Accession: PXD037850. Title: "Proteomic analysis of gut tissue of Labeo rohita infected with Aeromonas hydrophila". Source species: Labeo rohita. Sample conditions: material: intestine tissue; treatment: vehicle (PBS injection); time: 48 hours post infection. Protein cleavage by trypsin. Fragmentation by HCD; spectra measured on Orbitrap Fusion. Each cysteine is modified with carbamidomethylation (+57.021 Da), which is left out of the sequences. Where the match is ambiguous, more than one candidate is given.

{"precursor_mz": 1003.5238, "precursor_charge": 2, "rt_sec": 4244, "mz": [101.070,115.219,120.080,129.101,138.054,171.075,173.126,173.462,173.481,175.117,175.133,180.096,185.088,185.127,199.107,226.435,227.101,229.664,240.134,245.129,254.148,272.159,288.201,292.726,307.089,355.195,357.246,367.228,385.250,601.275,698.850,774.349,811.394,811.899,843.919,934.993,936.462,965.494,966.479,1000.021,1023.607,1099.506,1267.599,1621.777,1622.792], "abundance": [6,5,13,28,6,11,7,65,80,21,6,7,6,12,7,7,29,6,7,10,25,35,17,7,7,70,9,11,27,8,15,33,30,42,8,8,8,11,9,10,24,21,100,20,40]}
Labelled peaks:
y1: 175.117
y5: 774.349
y8: 1099.506
y10: 1267.599
y13: 1621.777
y13 2+: 811.394
b2: 185.127
b3: 272.159
b4: 385.250
b3-H2O: 254.148
b4-H2O: 367.228
a4: 357.246
int. PEK: 355.195
y13 2+ 13C: 811.899
Candidate: LASLPEKPAPIDWSYYR (highly likely)
Modifications: none; Elemental formula: C95H140N22O26; Mass error: +1.1 ppm; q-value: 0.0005; Source protein: ATP synthase subunit mitochondrial-like protein (ROHU_020031, A0A498LBS5); Residues: 77-93; Stretches of unproven order: L1-A2, P5-K7, P8-A9, P10-D12, W13-Y16